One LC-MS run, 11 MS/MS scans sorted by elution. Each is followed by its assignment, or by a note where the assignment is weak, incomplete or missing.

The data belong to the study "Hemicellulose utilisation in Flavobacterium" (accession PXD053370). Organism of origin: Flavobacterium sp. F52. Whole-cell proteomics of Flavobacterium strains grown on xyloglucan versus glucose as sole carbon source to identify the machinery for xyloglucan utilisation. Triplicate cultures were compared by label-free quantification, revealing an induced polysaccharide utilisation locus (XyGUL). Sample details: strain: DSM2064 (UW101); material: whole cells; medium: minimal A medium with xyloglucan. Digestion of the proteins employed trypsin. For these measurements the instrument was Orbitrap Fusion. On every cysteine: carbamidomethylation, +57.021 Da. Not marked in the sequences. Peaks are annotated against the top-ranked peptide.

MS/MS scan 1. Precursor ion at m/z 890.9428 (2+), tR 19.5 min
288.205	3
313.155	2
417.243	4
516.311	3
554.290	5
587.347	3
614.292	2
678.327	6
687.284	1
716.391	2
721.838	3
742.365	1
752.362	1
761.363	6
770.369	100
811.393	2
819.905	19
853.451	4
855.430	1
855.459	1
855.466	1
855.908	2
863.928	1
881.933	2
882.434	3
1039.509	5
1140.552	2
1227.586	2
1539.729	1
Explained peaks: 288.205 is y2 | 417.243 is y3 | 516.311 is y4 | 587.347 is y5 | 716.391 is y6 | 853.451 is y7 | 1039.509 is y9 | 1140.552 is y10 | 1227.586 is y11 | 614.292 is y11²⁺ | 678.327 is y13²⁺ | 721.838 is y14²⁺ | 1539.729 is y15 | 770.369 is y15²⁺ | 819.905 is y16²⁺ | 855.430 is y17²⁺ | 554.290 is b7 | 742.365 is b9 | 761.363 is y15-H2O²⁺ | 811.393 is y16-NH3²⁺ | 881.933 is parent-H2O²⁺ | 882.434 is parent-NH3²⁺
Call: AAVPSGASTGEHEAVELR, 99%
Share of listed intensity explained: 95%

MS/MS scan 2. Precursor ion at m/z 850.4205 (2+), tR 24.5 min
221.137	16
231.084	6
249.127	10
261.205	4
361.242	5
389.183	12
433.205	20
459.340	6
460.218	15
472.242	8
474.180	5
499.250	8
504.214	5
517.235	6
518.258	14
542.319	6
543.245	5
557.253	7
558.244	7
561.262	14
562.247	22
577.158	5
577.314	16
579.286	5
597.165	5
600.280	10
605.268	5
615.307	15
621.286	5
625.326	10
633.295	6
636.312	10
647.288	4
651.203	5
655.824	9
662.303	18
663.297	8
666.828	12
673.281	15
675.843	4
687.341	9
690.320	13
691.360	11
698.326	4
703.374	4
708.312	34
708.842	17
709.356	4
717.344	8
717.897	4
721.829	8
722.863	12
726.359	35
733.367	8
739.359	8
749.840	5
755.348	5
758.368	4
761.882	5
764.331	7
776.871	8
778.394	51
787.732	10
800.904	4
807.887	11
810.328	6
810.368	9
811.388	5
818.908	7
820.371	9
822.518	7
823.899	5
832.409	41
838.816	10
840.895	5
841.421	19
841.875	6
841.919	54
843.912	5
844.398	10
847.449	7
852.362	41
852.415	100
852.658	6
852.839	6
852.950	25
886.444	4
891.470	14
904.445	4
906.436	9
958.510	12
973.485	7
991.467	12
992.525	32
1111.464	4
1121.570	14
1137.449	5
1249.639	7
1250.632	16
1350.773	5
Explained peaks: 361.242 is y3 | 577.314 is y5 | 691.360 is y6 | 778.394 is y7 | 891.470 is y8 | 992.525 is y9 | 1121.570 is y10 | 1249.639 is y11 | 625.326 is y11²⁺ | 675.843 is y12²⁺ | 726.359 is y13²⁺ | 249.127 is b2 | 579.286 is b5 | 708.312 is b6 | 666.828 is y12-H2O²⁺ | 433.205 is b4-H2O | 561.262 is b5-H2O | 562.247 is b5-NH3 | 690.320 is b6-H2O | 904.445 is b8-H2O | 991.467 is b9-H2O | 841.421 is parent-H2O²⁺ | 841.919 is parent-NH3²⁺ | 472.242 is internal-QETL
Call: TFTTQETLSNSETIK, 99%
Share of listed intensity explained: 36%

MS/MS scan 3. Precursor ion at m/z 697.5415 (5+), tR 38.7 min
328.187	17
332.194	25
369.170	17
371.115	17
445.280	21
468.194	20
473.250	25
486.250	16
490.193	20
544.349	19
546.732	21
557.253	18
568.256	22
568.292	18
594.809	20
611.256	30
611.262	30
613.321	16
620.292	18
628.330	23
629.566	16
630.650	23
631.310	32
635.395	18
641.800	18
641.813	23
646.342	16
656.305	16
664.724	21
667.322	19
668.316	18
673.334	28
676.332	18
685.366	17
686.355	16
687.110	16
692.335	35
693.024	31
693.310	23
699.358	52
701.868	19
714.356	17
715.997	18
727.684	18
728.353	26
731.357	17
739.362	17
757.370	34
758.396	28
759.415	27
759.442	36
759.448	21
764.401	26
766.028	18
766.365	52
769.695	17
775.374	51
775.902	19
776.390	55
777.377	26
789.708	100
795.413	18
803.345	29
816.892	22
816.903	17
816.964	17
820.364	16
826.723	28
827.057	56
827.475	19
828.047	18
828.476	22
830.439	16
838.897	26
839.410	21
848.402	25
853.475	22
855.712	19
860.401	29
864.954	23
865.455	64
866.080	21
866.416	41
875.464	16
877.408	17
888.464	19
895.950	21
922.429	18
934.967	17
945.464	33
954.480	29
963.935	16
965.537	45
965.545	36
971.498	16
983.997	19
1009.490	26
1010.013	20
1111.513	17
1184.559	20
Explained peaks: 332.194 is y3 | 445.280 is y4 | 544.349 is y5 | 827.475 is y7 | 945.464 is y16²⁺ | 630.650 is y16³⁺ | 1009.490 is y17²⁺ | 673.334 is y17³⁺ | 727.684 is y18³⁺ | 766.028 is y19³⁺ | 789.708 is y20³⁺ | 866.080 is y22³⁺ | 646.342 is b6 | 775.374 is b7 | 888.464 is b8 | 594.809 is b11²⁺ | 848.402 is b15²⁺ | 692.335 is b18³⁺ | 628.330 is b6-H2O | 757.370 is b7-H2O | 971.498 is b9-H2O | 486.250 is b9-H2O²⁺ | 839.410 is b15-H2O²⁺ | 895.950 is b16-H2O²⁺ | 866.416 is y22³⁺ 13C
Call: EKLSSTELTQADYQTIEHQMEGHPWVIANK, 90%
Share of listed intensity explained: 28%

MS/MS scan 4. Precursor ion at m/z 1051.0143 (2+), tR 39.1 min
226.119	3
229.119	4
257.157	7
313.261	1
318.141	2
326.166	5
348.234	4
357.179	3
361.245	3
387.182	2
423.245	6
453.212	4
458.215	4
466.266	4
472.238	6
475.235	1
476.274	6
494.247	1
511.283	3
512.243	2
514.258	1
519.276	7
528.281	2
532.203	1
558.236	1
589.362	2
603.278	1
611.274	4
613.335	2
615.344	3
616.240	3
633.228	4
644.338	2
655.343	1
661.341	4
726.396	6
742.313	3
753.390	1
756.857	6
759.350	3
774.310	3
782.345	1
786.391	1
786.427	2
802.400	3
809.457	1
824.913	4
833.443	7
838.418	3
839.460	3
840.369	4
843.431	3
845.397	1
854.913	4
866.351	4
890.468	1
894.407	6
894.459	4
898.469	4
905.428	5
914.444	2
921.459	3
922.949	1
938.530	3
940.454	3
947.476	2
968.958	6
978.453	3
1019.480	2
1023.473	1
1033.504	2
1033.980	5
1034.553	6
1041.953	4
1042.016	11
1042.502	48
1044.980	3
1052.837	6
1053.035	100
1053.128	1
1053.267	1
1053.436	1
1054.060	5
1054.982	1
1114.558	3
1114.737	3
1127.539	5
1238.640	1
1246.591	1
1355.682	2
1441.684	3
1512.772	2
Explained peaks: 361.245 is y3 | 476.274 is y4 | 589.362 is y5 | 1238.640 is y11 | 922.949 is y16²⁺ | 257.157 is b2 | 514.258 is b4 | 661.341 is b5 | 1019.480 is b9 | 914.444 is y16-NH3²⁺ | 611.274 is b11-H2O²⁺ | 968.958 is b17-H2O²⁺ | 1042.016 is parent-H2O²⁺ | 1042.502 is parent-NH3²⁺
Call: QKEQFSDGVGYSWIDTLK, 90%
Share of listed intensity explained: 23%

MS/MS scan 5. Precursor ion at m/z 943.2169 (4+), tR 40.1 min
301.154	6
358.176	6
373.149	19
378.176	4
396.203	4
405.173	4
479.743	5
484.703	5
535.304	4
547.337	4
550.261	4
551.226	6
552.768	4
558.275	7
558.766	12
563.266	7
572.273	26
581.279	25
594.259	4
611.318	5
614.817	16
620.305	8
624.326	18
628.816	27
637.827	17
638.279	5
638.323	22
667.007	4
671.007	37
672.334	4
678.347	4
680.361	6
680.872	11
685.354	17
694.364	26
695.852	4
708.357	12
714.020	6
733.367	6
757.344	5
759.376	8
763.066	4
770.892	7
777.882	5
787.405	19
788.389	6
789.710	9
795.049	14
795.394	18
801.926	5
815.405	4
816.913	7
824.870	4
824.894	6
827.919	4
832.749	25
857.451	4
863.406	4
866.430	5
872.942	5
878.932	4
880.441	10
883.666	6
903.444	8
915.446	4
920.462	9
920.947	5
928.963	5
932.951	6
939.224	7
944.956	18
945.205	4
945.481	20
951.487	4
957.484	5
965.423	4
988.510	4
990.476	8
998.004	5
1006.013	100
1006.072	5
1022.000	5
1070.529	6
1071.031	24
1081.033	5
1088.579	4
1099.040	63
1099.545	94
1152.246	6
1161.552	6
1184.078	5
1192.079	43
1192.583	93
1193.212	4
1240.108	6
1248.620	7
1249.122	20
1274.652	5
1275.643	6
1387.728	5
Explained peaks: 1006.013 is y18²⁺ | 671.007 is y18³⁺ | 1070.529 is y19²⁺ | 714.020 is y19³⁺ | 1099.040 is y20²⁺ | 1192.079 is y21²⁺ | 795.049 is y21³⁺ | 1248.620 is y22²⁺ | 832.749 is y22³⁺ | 301.154 is b3 | 611.318 is b6 | 1161.552 is b11 | 581.279 is b11²⁺ | 1274.652 is b12 | 637.827 is b12²⁺ | 1387.728 is b13 | 694.364 is b13²⁺ | 787.405 is b14²⁺ | 880.441 is b16²⁺ | 928.963 is b17²⁺ | 957.484 is b18²⁺ | 1240.108 is y22-NH3²⁺ | 757.344 is b7-NH3 | 572.273 is b11-H2O²⁺ | 628.816 is b12-H2O²⁺ | 685.354 is b13-H2O²⁺ | 920.462 is b17-NH3²⁺ | 1099.545 is b21-H2O²⁺ | 373.149 is internal-WGE | 638.323 is b12²⁺ 13C | 1192.583 is y21²⁺ 13C | 1249.122 is y22²⁺ 13C
Call: DGKPVNYQTGTIIWGEPGTNSQHAFFQLIHQGTK, 90%
Share of listed intensity explained: 63%

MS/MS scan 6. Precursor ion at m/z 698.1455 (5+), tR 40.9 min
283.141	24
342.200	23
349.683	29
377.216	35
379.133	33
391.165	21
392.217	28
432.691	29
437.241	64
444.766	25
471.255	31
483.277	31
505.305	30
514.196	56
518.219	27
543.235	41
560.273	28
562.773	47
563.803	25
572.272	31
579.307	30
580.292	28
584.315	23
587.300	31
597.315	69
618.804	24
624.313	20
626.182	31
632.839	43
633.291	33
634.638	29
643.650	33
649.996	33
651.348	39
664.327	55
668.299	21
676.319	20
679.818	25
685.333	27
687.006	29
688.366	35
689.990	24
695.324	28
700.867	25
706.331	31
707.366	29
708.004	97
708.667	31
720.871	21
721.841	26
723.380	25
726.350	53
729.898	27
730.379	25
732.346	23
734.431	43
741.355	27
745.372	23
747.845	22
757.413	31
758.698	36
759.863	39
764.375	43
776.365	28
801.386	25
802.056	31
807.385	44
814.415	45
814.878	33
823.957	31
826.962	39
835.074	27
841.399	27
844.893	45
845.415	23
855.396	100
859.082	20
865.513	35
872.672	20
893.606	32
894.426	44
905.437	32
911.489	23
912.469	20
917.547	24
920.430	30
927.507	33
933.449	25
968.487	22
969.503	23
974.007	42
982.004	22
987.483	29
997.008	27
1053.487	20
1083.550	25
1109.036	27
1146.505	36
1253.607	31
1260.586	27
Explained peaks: 730.379 is y7 | 776.365 is y15²⁺ | 844.893 is y16²⁺ | 894.426 is y17²⁺ | 745.372 is y21³⁺ | 764.375 is y22³⁺ | 807.385 is y23³⁺ | 726.350 is b6 | 855.396 is b7 | 968.487 is b8 | 1253.607 is b11 | 814.415 is y8-NH3 | 1260.586 is y12-H2O | 732.346 is y14-NH3²⁺ | 1109.036 is y21-NH3²⁺ | 618.804 is b11-NH3²⁺ | 841.399 is b15-H2O²⁺
Call: VIHDNFEIVEGLMTTVHATTSTQMTADGPSRK, 90%
Share of listed intensity explained: 19%

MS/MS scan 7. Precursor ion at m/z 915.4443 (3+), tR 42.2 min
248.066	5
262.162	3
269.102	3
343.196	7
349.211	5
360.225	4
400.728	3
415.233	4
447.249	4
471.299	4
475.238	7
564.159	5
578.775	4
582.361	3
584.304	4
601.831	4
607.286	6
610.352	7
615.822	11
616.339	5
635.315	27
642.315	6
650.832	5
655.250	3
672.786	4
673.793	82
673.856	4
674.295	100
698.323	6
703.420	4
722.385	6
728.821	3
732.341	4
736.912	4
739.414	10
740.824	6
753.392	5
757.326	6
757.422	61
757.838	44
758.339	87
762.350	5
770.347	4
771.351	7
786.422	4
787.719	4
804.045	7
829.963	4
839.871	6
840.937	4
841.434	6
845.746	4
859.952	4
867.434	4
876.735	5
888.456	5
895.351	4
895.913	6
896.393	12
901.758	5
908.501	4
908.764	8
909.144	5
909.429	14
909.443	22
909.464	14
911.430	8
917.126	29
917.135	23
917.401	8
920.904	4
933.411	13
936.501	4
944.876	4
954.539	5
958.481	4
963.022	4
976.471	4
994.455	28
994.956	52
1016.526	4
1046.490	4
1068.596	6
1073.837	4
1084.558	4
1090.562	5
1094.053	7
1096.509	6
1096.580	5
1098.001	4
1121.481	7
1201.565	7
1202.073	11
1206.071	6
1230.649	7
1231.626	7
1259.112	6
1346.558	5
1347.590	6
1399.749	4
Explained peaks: 360.225 is y4 | 447.249 is y5 | 607.286 is y6 | 770.347 is y7 | 933.411 is y8 | 1121.481 is y10 | 673.793 is y12²⁺ | 757.838 is y14²⁺ | 896.393 is y17²⁺ | 994.455 is y19²⁺ | 1096.509 is y21²⁺ | 1201.565 is y23²⁺ | 343.196 is b3 | 610.352 is b6 | 757.422 is b7 | 1230.649 is b12 | 739.414 is b7-H2O | 582.361 is a6 | 909.443 is parent-H2O³⁺ | 415.233 is internal-PLGF | 674.295 is y12²⁺ 13C | 994.956 is y19²⁺ 13C | 1202.073 is y23²⁺ 13C
Call: TQLPLGFPVGGYPAPQGMYYCSVGGK, 99%
Share of listed intensity explained: 48%

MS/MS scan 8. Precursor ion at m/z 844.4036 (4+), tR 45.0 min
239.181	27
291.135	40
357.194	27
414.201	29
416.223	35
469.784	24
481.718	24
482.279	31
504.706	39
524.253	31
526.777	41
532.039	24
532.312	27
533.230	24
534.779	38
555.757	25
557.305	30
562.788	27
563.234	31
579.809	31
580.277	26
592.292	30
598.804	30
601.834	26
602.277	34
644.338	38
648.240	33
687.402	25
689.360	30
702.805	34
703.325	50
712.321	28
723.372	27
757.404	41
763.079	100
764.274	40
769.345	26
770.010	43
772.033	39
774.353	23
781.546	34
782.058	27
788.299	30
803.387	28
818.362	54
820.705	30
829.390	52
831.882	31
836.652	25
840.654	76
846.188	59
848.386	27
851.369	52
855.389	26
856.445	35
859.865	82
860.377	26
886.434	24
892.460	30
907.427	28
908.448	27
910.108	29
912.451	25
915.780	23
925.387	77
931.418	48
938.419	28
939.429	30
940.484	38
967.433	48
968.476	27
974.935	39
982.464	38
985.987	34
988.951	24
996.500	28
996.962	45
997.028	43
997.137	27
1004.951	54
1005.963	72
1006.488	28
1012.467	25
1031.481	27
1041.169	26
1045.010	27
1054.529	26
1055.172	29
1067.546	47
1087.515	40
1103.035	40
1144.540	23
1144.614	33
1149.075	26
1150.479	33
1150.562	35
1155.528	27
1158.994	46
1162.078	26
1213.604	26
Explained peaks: 416.223 is y4 | 602.277 is y6 | 703.325 is y7 | 939.429 is y18²⁺ | 1004.951 is y19²⁺ | 770.010 is y22³⁺ | 855.389 is b7 | 968.476 is b8 | 1067.546 is b9 | 598.804 is b10²⁺ | 1054.529 is b19²⁺ | 829.390 is y16-H2O²⁺ | 907.427 is y18-CH4SO²⁺ | 940.484 is a8
Call: VIHDNFEIVEGLMTTVHATTSTQM[Oxidation]TADGPSR, 75%; VIHDNFEIVEGLM[Oxidation]TTVHATTSTQMTADGPSR, 10%
These differ only in where the modification sits.

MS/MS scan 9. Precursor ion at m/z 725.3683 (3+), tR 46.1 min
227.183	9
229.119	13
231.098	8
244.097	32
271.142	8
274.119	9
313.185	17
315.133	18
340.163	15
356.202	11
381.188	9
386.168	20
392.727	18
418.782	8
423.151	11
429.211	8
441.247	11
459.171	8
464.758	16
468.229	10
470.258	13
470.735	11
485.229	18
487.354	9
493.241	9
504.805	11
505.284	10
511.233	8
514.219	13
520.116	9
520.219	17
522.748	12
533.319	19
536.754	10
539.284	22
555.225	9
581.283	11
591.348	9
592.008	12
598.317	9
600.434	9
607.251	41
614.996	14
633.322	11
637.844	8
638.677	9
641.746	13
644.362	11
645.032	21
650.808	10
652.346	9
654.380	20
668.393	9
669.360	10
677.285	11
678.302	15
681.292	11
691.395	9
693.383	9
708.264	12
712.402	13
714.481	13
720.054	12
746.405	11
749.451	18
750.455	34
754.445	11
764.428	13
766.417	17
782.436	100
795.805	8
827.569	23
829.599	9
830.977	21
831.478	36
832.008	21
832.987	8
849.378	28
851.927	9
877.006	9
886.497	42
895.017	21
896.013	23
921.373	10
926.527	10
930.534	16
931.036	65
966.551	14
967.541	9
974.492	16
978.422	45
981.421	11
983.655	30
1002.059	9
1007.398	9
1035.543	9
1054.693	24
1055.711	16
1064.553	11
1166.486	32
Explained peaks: 520.219 is y4 | 607.251 is y5 | 849.378 is y7 | 978.422 is y8 | 555.225 is y9²⁺ | 1166.486 is y10 | 485.229 is b4 | 598.317 is b5 | 782.436 is b7 | 581.283 is b5-NH3 | 693.383 is b6-H2O | 764.428 is b7-H2O | 754.445 is a7 | 470.258 is internal-LQDI
Call: QLQDIIAILGMEELSEEDK, 90%
Share of listed intensity explained: 22%

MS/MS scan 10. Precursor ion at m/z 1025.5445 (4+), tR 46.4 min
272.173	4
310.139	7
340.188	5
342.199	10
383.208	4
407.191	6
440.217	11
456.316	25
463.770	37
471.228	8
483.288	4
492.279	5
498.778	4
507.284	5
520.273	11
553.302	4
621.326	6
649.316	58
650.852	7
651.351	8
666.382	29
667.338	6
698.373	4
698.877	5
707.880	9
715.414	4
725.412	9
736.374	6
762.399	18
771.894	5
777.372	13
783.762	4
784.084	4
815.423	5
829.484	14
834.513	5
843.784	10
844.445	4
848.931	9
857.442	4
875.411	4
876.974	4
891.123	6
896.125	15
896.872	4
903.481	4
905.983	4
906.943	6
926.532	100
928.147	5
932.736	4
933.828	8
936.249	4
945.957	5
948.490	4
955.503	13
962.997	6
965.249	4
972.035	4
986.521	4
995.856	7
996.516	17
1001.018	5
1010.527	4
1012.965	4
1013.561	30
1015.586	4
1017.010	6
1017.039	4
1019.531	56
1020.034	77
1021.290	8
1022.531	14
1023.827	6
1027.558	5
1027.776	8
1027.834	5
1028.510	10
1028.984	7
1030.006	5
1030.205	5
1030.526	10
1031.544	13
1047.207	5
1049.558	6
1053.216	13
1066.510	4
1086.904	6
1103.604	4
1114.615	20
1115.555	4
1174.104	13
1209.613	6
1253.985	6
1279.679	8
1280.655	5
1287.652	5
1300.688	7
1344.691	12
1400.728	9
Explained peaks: 456.316 is y4 | 829.484 is y7 | 926.532 is y8 | 463.770 is y8²⁺ | 1013.561 is y9 | 507.284 is y9²⁺ | 1114.615 is y10 | 1300.688 is y11 | 650.852 is y11²⁺ | 876.974 is y15²⁺ | 1031.544 is y18²⁺ | 342.199 is b3 | 553.302 is b5 | 666.382 is b6 | 905.983 is b16²⁺ | 955.503 is b17²⁺ | 1019.531 is b18²⁺ | 1174.104 is b21²⁺ | 715.414 is y6-NH3 | 498.778 is y9-NH3²⁺ | 698.877 is y12-NH3²⁺ | 1022.531 is y18-H2O²⁺ | 1010.527 is b18-H2O²⁺ | 1021.290 is parent-NH3⁴⁺ | 310.139 is internal-PPD | 340.188 is internal-PLE | 407.191 is internal-PPDP | 520.273 is internal-PPDPL | 649.316 is internal-PPDPLE | 667.338 is internal-PPFEPV | 651.351 is y11²⁺ 13C | 1020.034 is b18²⁺ 13C
Call: IIDPNLPTVLVYGHYDVQPPDPLELWTSPPFEPVIK, 90%
Share of listed intensity explained: 58%

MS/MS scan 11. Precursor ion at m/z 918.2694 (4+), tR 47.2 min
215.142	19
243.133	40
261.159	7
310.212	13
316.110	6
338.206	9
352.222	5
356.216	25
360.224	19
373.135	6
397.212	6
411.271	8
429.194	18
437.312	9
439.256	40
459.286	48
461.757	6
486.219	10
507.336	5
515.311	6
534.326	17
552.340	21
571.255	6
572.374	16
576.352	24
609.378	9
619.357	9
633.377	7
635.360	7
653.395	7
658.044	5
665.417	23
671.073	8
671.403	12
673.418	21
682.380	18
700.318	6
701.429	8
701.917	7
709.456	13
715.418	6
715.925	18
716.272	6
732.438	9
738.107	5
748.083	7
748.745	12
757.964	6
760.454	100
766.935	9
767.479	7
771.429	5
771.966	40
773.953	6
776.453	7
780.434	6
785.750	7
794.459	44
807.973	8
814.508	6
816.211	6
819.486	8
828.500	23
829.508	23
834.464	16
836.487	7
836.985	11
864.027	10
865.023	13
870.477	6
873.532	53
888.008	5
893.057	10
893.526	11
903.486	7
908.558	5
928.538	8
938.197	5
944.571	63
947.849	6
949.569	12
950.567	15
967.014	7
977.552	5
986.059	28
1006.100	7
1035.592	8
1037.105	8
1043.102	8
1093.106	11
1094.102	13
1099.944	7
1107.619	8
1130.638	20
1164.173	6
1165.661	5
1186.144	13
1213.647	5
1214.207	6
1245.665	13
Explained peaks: 261.159 is y2 | 360.224 is y3 | 459.286 is y4 | 572.374 is y5 | 673.418 is y6 | 760.454 is y7 | 873.532 is y8 | 944.571 is y9 | 1130.638 is y11 | 1245.665 is y12 | 870.477 is y25³⁺ | 243.133 is b2 | 356.216 is b3 | 552.340 is b5 | 665.417 is b6 | 794.459 is b7 | 836.487 is b16²⁺ | 949.569 is b18²⁺ | 1006.100 is b19²⁺ | 338.206 is b3-H2O | 534.326 is b5-H2O | 776.453 is b7-H2O | 771.429 is b15-NH3²⁺ | 215.142 is a2 | 310.212 is internal-LPV | 316.110 is internal-AED | 373.135 is internal-DGEA | 429.194 is internal-IAED | 437.312 is internal-PLLI | 439.256 is internal-PVLE | 836.985 is b16²⁺ 13C
Call: ELLPVLEPVAQSGKPLLIIAEDVDGEALSTLVVNK, 99%
Share of listed intensity explained: 51%